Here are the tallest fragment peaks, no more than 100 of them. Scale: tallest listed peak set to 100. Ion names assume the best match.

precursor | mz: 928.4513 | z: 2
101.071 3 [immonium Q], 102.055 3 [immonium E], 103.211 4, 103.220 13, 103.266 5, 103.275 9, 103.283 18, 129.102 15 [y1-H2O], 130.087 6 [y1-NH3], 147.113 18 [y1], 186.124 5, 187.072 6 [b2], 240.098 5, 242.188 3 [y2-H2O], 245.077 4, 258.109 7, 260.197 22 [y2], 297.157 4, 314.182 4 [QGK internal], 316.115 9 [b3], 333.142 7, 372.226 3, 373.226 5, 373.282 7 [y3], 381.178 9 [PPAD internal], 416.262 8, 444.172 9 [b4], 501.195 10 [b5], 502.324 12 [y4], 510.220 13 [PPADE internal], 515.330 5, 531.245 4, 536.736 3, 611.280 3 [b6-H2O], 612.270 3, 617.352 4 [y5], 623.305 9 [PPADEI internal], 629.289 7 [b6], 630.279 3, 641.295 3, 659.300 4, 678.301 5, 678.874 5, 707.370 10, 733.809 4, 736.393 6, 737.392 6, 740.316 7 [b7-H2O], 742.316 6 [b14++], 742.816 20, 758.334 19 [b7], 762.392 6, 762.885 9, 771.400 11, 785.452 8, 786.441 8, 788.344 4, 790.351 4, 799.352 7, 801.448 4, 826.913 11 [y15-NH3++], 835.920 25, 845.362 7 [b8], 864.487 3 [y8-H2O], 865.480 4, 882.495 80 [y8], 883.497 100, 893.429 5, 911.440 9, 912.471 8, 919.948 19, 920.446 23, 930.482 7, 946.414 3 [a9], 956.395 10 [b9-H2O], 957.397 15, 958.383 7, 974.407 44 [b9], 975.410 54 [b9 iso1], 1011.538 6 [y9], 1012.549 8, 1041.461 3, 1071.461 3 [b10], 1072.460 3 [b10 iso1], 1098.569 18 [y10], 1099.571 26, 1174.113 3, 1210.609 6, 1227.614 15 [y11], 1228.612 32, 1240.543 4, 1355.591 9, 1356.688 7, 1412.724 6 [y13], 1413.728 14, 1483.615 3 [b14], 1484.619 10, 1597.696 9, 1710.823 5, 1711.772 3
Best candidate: ADEQGKESEPPADEIIK (99%)
Calculated monoisotopic mass: 1854.8847 Da
Bond coverage: 14 of 16
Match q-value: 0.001
Source protein: Putative adenylylsulfate reductase-associated electron transfer protein QmoB (SAMN02745219_03060, A0A1M6L585)
Measured neutral mass: 1854.888 Da
Order not fixed by the main ion series: A1-D2, P11-A12

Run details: Experimental condition: organism: Desulfofundulus kuznetsovii; strain: TPOSR; material: cells; genotype: wild type; treatment: electron donor: lactate (control); dose: 20 mM; time: mid-exponential phase; setting: 55 °C. Digestion: trypsin. Measured on Orbitrap Exploris 480 (HCD).